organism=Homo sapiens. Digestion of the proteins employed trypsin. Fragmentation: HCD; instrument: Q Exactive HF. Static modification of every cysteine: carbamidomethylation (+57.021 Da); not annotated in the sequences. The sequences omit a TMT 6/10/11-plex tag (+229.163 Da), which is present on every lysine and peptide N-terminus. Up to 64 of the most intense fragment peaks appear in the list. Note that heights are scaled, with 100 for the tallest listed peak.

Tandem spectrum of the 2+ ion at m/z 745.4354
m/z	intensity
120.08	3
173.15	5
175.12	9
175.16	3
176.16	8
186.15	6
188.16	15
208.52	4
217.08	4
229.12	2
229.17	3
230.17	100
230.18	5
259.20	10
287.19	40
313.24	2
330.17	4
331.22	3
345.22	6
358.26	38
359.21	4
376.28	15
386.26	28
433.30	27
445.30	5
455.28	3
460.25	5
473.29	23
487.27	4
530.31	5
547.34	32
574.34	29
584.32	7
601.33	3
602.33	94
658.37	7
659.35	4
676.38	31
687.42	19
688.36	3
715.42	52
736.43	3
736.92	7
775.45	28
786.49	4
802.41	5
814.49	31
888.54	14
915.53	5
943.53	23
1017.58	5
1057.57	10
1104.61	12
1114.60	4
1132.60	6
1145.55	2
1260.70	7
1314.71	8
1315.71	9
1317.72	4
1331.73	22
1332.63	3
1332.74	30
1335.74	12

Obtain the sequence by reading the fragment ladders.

From precursor m/z 745.4354 and charge 2+, the neutral mass comes to 1488.856 Da.

The y ladder begins at 19.018 (water plus a proton) and is read from the C-terminus:
y1 376.28: +357.26 = K(+229.16)
y2 433.30: +57.02 = G
y3 547.34: +114.04 = N
y4 676.38: +129.04 = perhaps E
y5 775.45: +99.07 = V
y6 888.54: +113.09 = L/I
y7 1017.58: +129.04 = E
y8 1104.61: +87.03 = S
Whole peptide (MH+) minus the last y ion: 385.25 = a mass that would fit R, or G + V, after taking off the terminal +229.16

Here is the b series, read from the N-terminus and starting from a proton (1.007):
b1 287.19: +286.18 = G with the terminal +229.16
b2 386.26: +99.07 = V
b3 473.29: +87.03 = S
b4 602.33: +129.04 = E
b5 715.42: +113.09 = L/I
b6 814.49: +99.07 = V
b7 943.53: +129.04 = perhaps E
b8 1057.57: +114.04 = N
b9 1114.60: +57.03 = G
Spacing between the final b ion and MH+ minus water: 357.25 = K(+229.16)

The steps fix GVSELV[gap 129.04]NGK, where a mass stands for residues that they leave open. Mass does not tell L from I, so L stands for either.

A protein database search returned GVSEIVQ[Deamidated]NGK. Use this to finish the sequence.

Q[Deamidated] weighs 129.043, for the gap of 129.04.
The whole peptide comes to 1488.855 Da, against 1488.856 measured.

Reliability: 0.99
Matched peaks: cleaved tag at 230.17, b4 at 602.33, b5 at 715.42, b1 at 287.19, a2 at 358.26, y3 at 547.34, y4 at 676.38, b6 at 814.49, a4 at 574.34, y5 at 775.45, b2 at 386.26, y2 at 433.30, b7 at 943.53, b3 at 473.29, a5 at 687.42, y1 at 376.28, y6 at 888.54, y8 at 1104.61, a1 at 259.20, b8 at 1057.57, parent-NH3(2+) at 736.92, b4-H2O at 584.32, y4-H2O at 658.37, y7 at 1017.58, a7 at 915.53, a3 at 445.30, y3-NH3 at 530.31, b9 at 1114.60, a6 at 786.49, internal SE at 217.08, y4-NH3 at 659.35, internal SEI at 330.17, parent-H2O(2+) at 736.43, b3-H2O at 455.28, internal VQ[Deamidated] at 229.12